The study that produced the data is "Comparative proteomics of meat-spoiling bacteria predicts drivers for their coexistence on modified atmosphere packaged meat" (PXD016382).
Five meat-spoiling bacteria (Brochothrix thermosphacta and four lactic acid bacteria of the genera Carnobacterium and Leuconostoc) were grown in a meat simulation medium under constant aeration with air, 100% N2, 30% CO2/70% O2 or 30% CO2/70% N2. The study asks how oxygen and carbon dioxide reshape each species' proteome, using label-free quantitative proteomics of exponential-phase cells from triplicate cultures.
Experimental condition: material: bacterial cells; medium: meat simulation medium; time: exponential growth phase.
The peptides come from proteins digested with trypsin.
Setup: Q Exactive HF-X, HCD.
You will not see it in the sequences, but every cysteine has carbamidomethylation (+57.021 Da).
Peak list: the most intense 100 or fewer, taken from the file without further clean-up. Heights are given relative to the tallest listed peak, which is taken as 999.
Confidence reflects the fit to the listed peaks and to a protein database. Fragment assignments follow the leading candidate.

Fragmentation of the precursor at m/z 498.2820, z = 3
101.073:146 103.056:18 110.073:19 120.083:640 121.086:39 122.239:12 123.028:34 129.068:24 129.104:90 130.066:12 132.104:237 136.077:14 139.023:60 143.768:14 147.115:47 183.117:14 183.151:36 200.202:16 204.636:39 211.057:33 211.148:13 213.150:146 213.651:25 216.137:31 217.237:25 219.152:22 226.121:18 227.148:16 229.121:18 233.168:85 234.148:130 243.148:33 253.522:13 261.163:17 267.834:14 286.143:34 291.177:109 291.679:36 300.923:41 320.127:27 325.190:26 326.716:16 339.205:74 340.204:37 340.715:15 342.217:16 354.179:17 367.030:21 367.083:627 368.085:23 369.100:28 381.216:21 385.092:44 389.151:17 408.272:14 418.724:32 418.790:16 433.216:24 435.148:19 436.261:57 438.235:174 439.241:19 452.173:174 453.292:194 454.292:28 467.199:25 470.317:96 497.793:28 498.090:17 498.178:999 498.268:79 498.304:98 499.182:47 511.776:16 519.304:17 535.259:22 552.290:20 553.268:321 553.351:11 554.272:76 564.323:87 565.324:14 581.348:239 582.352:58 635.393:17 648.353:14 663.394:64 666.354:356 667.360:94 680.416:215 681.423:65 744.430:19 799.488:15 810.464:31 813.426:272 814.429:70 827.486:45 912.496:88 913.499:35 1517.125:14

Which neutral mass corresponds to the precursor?
1491.824 Da, which is the difference m/z − 1.00728 multiplied by 3.

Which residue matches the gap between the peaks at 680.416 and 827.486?
The difference is 147.070, which corresponds to phenylalanine (F), residue mass 147.068.

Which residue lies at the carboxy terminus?
Residue: lysine (K).

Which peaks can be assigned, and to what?
147.12 -> y1+ +K, 234.15 -> y2+ +S, 381.22 -> y3+ +F, 438.24 -> y4+ +G, 553.27 -> y5+ +D, 666.35 -> y6+ +I, 813.43 -> y7+ +F, 912.50 -> y8+ +V, 243.15 -> b2+ +KN, 453.29 -> b4+ +PI, 227.15 -> b4++, 581.35 -> b5+ +Q, 291.18 -> b5++, 680.42 -> b6+ +V, 340.72 -> b6++, 827.49 -> b7+ +F, 129.10 -> y1-H2O+, 216.14 -> y2-H2O+, 535.26 -> y5-H2O+, 511.78 -> y9-H2O++, 226.12 -> b2-NH3+, 436.26 -> b4-NH3+, 564.32 -> b5-NH3+, 663.39 -> b6-NH3+, 810.46 -> b7-NH3+, 519.30 -> b9-H2O++, 553.35 -> a5+, 799.49 -> a7+, 183.15 -> int. PI-CO, 211.15 -> int. PI, 229.12 -> int. ID, 233.17 -> int. FI-CO, 261.16 -> int. FI, 286.14 -> int. IDG, 320.13 -> int. DGF, 325.19 -> int. NPI, 339.21 -> int. PIQ, 433.22 -> int. FIDG, 101.07 -> immonium Q, 120.08 -> immonium F, 121.09 -> immonium F isotope, 291.68 -> b5++ isotope, 439.24 -> y4+ isotope, 454.29 -> b4+ isotope, 554.27 -> y5+ isotope, 565.32 -> b5-NH3+ isotope, 582.35 -> b5+ isotope, 667.36 -> y6+ isotope, 681.42 -> b6+ isotope, 814.43 -> y7+ isotope, 913.50 -> y8+ isotope

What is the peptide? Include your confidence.
KNPIQVFIDGFSK
Estimated confidence: secure

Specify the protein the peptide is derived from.
Diadenylate cyclase (cdaA, A0AAW9K5A5, Carnobacterium maltaromaticum), residues 263 to 275.